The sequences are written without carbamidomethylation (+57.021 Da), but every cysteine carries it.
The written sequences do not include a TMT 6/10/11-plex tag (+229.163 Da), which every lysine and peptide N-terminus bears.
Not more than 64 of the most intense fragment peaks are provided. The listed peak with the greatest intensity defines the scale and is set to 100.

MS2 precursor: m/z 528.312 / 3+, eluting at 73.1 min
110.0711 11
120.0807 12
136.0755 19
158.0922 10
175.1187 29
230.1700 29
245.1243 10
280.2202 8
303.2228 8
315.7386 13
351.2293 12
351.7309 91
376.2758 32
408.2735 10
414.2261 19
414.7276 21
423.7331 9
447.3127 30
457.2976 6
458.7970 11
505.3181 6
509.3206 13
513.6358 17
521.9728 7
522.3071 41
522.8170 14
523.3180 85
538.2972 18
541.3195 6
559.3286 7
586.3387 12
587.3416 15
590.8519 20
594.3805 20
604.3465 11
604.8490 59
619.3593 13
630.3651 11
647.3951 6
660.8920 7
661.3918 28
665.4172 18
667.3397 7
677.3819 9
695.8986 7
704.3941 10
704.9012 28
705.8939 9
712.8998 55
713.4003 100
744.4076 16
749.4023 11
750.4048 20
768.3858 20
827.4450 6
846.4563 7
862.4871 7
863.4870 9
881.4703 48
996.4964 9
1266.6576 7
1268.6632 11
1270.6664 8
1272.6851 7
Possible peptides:
- KDLTEYLSR - near certain, 99%
Elemental formula: C65[13C]8H121N15[15N]2O21; Intensity explained: 45%; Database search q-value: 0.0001; Species: Felis catus; Measured neutral mass: 1581.914 Da; Stretches of unproven order: none
Assigned peaks:
136.0755,immonium Y
158.0922,y1-NH3
175.1187,y1
230.1700,intact tag
245.1243,y2-NH3
351.7309,b2²⁺
408.2735,b3²⁺
458.7970,b4²⁺
522.3071,prec-H2O³⁺
523.3180,b5²⁺
538.2972,y4
604.8490,b6²⁺
661.3918,b7²⁺
667.3397,y5
695.8986,b8-H2O²⁺
704.9012,b8²⁺
768.3858,y6
881.4703,y7
996.4964,y8

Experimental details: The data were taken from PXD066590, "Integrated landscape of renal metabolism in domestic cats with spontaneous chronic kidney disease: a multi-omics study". The material is from Felis catus. Sample conditions: material: kidney medulla. The peptides result from digestion with trypsin. Instrument | Orbitrap Fusion Lumos.